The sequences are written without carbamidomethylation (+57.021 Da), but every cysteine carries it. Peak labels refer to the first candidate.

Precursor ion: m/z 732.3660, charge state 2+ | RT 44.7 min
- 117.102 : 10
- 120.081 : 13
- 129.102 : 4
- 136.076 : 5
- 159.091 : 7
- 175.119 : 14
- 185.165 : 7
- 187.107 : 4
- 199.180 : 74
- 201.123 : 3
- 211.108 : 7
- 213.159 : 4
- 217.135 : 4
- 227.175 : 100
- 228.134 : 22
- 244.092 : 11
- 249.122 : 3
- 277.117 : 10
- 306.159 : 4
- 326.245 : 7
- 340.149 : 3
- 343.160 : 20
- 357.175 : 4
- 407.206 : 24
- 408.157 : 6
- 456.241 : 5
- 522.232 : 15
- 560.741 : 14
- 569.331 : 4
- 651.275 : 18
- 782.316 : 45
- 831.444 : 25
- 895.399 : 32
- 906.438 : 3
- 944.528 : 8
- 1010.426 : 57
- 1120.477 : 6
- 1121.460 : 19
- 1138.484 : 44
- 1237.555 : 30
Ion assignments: 175.119 = y1+ +R, 306.159 = y2+ +M, 407.206 = y3+ +T, 522.232 = y4+ +D, 651.275 = y5+ +E, 782.316 = y6+ +M, 895.399 = y7+ +I, 1010.426 = y8+ +D, 1138.484 = y9+ +Q, 1237.555 = y10+ +V, 227.175 = b2+ +LL, 326.245 = b3+ +V, 569.331 = b5+ +QD, 1120.477 = y9-H2O+, 1121.460 = y9-NH3+, 560.741 = y9-H2O++, 199.180 = a2+, 185.165 = internal LV-CO, 213.159 = internal LV, 228.134 = internal VQ, 244.092 = internal QD, 343.160 = internal VQD, 357.175 = internal QDI, 456.241 = internal LVQD
Best hit: LLVQDIMEDTMR
P(correct): 99%
PTMs: none
Mass error: +1.0 ppm
Cleavages seen: 10 of 11
From protein: Macrophage colony-stimulating factor 1 (CSF1, P09603)
Residues: 87-98
Taxon: Homo sapiens
Precursor neutral mass: 1462.717 Da
Stretches of unproven order: none

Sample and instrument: The material is from Homo sapiens. Frag. method: HCD.